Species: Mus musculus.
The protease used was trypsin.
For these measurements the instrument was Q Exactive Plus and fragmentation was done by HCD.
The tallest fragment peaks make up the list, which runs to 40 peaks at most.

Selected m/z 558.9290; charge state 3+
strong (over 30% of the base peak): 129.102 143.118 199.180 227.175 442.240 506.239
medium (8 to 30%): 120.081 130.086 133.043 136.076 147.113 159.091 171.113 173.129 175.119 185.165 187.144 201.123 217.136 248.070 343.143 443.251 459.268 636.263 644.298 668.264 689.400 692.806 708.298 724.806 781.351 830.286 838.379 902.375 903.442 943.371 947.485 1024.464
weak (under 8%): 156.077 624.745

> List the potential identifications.
LLISC[Carbamidomethyl]WGHSDPSM[Oxidation]R
Confidence in the match: 0.99

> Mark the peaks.
a2	199.180
y4-CH4SO	442.240
y4	506.239
b2	227.175
y11++	668.264
y11-CH4SO++	636.263
y1	175.119
Imm-W	159.091
y12-CH4SO++	692.806
y8-CH4SO	838.379
y12++	724.806
y6	708.298
y8	902.375
y6-CH4SO	644.298
y13++	781.351
y9-CH4SO	1024.464
Imm-C(cam)	133.043
y10++	624.745

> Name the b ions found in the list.
b2.

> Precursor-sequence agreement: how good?
The theoretical value, m/z 558.9291, yields a relative error of -0.1 ppm.